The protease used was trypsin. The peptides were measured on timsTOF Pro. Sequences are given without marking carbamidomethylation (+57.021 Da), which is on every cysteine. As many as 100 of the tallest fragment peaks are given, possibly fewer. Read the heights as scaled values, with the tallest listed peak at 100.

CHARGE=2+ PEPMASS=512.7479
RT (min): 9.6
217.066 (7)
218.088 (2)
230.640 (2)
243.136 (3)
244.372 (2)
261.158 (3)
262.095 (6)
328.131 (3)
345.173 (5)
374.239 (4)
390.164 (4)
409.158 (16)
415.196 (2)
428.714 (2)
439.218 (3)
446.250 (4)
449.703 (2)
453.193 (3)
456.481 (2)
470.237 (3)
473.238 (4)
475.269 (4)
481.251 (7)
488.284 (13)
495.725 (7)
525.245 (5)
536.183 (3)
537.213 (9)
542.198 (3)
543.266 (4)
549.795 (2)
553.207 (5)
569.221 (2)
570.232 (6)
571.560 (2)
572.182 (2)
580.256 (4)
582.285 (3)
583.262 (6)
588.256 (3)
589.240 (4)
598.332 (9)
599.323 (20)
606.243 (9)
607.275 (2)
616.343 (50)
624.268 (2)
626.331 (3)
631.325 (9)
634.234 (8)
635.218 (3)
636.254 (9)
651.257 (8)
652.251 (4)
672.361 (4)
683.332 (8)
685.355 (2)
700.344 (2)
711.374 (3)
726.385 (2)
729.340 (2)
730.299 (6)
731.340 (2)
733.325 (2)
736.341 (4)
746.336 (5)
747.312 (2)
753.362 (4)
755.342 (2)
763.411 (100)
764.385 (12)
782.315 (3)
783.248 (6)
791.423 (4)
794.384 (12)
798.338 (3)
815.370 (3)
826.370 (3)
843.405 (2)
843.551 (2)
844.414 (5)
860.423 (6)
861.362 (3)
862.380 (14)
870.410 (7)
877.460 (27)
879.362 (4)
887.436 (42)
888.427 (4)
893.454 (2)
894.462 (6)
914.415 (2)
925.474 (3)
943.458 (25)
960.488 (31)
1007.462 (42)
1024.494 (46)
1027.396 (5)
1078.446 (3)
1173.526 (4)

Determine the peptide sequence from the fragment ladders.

The precursor ion (m/z 512.7479, charge 2+) has a neutral mass of 1023.481 Da.

Take water plus a proton (19.018) as the start and read the y series from the C-terminus:
y2 261.158: +242.140 = possibly E + L/I, or K + N
y3 374.239: +113.081 = L/I
y4 488.284: +114.045 = N
y5 616.343: +128.059 = Q
y6 763.411: +147.068 = F
y7 877.460: +114.049 = N
Subtracting the last y ion from MH+: 147.03 = M(+15.99)

Reading the b ions from the N-terminus, with a proton (1.007) as the start:
b? 409.158: +408.151 = an unread stretch
b? 537.213: +128.055 = Q
b? 651.257: +114.044 = N
Step from the last b ion to MH+ less water: 355.22 = an unread stretch

Together the steps give M[+15.9949]NFQNL{242.140}, with each open stretch written as its mass. L = Leu or Ile.

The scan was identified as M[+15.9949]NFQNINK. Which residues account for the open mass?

242.140: NK, 242.138 by calculation
The whole peptide comes to 1023.481 Da, against 1023.481 measured.

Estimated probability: 99%
Ions assigned: {"y2": 261.158, "y3": 374.239, "y4": 488.284, "y5": 616.343, "y6": 763.411, "y7": 877.460, "b3": 409.158, "b4": 537.213, "b5": 651.257, "y5-NH3": 599.323, "y7-NH3": 860.423, "b5-NH3": 634.234, "b6-CH4SO": 700.344, "b6-H2O": 746.336, "b6-NH3": 747.312, "b7-NH3": 861.362, "prec": 1024.494, "internal QNIN": 470.237}